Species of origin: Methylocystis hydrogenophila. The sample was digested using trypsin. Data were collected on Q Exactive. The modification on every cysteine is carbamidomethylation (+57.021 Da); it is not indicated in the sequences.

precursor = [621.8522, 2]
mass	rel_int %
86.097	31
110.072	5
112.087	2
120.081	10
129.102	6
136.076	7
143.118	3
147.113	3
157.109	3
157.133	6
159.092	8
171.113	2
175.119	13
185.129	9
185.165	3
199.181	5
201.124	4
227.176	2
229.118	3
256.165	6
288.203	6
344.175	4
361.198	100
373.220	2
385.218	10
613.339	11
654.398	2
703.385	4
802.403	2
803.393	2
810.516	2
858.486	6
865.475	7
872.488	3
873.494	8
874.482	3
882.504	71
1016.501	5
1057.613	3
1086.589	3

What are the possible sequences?
RLDVVALDWR
Conf.: almost certain
Alternative assignments: n/a

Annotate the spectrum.
m/z 86.097: immonium L/I
m/z 112.087: immonium R-NH3
m/z 143.118: internal-VA-CO
m/z 157.109: y1-H2O
m/z 157.133: internal-AL-CO
m/z 159.092: immonium W
m/z 171.113: internal-VA
m/z 175.119: y1
m/z 185.129: internal-AL
m/z 201.124: internal-LD-CO
m/z 229.118: internal-LD
m/z 344.175: y2-NH3
m/z 361.198: y2
m/z 385.218: b3
m/z 613.339: prec-NH3++
m/z 654.398: b6
m/z 858.486: y7
m/z 865.475: b8-NH3
m/z 882.504: b8
m/z 1086.589: y9

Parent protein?
Alpha/beta hydrolase (F7D13_15525, A0ABX6EMH5, Methylocystis rosea), residues 68 to 77 (shared; other genes: 1).